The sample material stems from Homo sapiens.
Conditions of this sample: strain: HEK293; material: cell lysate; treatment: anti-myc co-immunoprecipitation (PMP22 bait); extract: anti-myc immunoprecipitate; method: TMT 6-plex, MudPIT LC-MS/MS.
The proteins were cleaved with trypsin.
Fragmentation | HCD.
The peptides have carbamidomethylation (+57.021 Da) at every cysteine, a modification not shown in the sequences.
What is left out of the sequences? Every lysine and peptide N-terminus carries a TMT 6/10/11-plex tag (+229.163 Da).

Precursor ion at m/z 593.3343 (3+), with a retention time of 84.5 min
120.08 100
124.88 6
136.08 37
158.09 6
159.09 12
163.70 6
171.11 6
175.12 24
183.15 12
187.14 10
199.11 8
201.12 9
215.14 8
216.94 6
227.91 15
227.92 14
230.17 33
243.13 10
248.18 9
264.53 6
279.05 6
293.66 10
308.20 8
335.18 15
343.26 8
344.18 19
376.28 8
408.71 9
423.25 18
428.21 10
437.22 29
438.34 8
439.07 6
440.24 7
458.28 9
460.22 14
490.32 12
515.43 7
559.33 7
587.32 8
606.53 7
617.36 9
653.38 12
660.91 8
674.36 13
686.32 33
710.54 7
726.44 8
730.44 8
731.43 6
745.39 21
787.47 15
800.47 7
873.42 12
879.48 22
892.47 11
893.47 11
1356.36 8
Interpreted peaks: 175.12: y1, 617.36: y5, 730.44: y6, 787.47: y7, 343.26: b1, 458.28: b2, 587.32: b3, 674.36: b4, 745.39: b5, 892.47: b6, 158.09: y1-NH3, 559.33: a3, 120.08: F immonium, 230.17: tag ion, 893.47: b6 M+1
Peptide matches:
#1 LDESAFVGLSLLER, probability 0.99
Elemental formula: C77[13C]4H133N18[15N]O25
Intensity explained: 37%
Bond coverage: 10 of 13
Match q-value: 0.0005
Source protein: Leucine-rich repeats and immunoglobulin-like domains protein 2 (LRIG2, O94898)
Position in protein: 326-339
Precursor neutral mass: 1776.981 Da
Residues whose order the peaks leave open: S10-E13